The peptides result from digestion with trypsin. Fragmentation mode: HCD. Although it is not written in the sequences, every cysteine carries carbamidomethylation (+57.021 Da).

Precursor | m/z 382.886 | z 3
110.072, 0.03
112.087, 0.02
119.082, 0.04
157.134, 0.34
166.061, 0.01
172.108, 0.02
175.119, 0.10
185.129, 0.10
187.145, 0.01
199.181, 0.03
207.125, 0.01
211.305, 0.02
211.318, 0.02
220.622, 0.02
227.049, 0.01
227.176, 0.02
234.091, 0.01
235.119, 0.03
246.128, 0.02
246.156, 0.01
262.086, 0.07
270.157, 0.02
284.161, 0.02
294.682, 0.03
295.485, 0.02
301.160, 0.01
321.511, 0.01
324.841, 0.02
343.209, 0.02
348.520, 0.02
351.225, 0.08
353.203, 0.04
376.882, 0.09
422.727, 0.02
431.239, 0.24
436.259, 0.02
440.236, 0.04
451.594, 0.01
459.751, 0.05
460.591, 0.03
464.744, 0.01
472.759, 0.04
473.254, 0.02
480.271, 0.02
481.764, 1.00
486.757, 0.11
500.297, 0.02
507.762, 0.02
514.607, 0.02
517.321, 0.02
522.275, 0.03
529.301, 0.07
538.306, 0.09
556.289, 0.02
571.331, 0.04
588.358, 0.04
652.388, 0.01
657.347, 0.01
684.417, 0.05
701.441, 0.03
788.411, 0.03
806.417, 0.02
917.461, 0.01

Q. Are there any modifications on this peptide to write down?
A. The answer is no.

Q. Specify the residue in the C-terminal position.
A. That is arginine (R).

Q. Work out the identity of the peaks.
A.
- R-NH3 immonium, 112.087
- a2, 157.134
- y1, 175.119
- b2, 185.129
- TC-CO internal, 234.091
- TC internal, 262.086
- y5 2+, 294.682
- y8 3+, 321.511
- SVR internal, 343.209
- y6 2+, 351.225
- parent-H2O 3+, 376.882
- y7-NH3 2+, 422.727
- y7 2+, 431.239
- y8-H2O 2+, 472.759
- y8-NH3 2+, 473.254
- y8 2+, 481.764
- y4-NH3, 500.297
- y4, 517.321
- y9-H2O 2+, 529.301
- y9 2+, 538.306
- y5-NH3, 571.331
- y5, 588.358
- y6-NH3, 684.417
- y6, 701.441

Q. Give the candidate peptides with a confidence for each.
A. {"ALTCLASVRR": "firm"}